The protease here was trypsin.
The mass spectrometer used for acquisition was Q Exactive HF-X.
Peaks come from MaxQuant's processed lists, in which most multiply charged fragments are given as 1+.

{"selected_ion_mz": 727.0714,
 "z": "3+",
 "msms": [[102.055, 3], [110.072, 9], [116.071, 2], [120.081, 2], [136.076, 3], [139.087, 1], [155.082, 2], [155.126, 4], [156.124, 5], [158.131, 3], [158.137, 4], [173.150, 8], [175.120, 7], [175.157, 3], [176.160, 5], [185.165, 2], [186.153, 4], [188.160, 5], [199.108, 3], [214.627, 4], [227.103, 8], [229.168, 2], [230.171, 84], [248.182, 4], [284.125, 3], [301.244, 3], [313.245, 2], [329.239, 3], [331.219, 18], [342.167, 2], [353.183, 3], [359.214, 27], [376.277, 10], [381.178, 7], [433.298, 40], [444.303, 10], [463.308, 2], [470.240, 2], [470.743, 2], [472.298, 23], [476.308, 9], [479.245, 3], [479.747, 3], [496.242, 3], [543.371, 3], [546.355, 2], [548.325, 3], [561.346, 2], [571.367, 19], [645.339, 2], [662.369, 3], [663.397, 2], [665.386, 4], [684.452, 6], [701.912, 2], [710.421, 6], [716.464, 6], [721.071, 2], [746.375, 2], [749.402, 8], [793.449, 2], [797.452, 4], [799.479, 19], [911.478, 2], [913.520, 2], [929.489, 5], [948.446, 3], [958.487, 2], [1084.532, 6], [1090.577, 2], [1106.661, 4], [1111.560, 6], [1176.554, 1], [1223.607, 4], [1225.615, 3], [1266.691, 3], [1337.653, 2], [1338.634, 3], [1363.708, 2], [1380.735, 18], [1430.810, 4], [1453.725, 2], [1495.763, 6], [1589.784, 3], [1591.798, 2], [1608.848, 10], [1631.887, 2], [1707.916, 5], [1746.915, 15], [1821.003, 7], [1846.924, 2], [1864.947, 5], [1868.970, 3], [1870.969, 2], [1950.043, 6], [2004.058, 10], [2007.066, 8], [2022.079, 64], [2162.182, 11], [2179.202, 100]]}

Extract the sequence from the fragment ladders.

Precursor m/z = 727.0714, charge = 3+, neutral mass = 2178.192 Da.

y series, reading in from the C-terminus, initial value water plus a proton (19.018):
y1 376.277: +357.259 = K(+229.16)
y2 433.298: +57.021 = G
y3 548.325: +115.027 = D
y4 662.369: +114.044 = N
y5 749.402: +87.033 = S
y6 1106.661: +357.259 = K(+229.16)
y7 1266.691: +160.030 = C(+57.02)
y8 1380.735: +114.044 = N
y9 1495.763: +115.028 = D
y10 1608.848: +113.085 = L/I
y11 1707.916: +99.068 = V
y12 1821.003: +113.087 = L/I
Final y -> MH+: 358.20 = E with the terminal +229.16

b series, N-terminal residue first, counted from a proton (1.007):
b1 359.214: +358.207 = E with the terminal +229.16
b2 472.298: +113.084 = L/I
b3 571.367: +99.069 = V
b4 684.452: +113.085 = L/I
b5 799.479: +115.027 = D
b6 913.520: +114.041 = N
b8 1430.810: +517.290 = a gap that could be C(+57.02) + K(+229.16)
b10 1631.887: +201.077 = a gap that could be N + S
b11 1746.915: +115.028 = D
Mass difference, last b ion to MH+ minus H2O: 414.27 = a gap that could be G + K(+229.16)

The match is the peptide (+229.16)-ELVLDNC(+57.02)K(+229.16)SNDGK(+229.16). Its calculated mass is 2178.192 Da. Telling L from I takes more than these masses.

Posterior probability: 99%
Matched peaks: precursor at 2179.202, cleaved tag at 230.171, y2 at 433.298, b1 at 359.214, b2 at 472.298, b3 at 571.367, b5 at 799.479, a1 at 331.219, y8 at 1380.735, b11 at 1746.915, y10 at 1608.848, a2 at 444.303, y1 at 376.277, y5 at 749.402, y12 at 1821.003, y9 at 1495.763, b4 at 684.452, y11 at 1707.916, b8 at 1430.810, y6 at 1106.661, y3 at 548.325, imm(E) at 102.055, a3 at 543.371, y4 at 662.369, y7 at 1266.691, y8-NH3 at 1363.708, b6 at 913.520, precursor-H2O+++ at 721.071, b10 at 1631.887, y4-NH3 at 645.339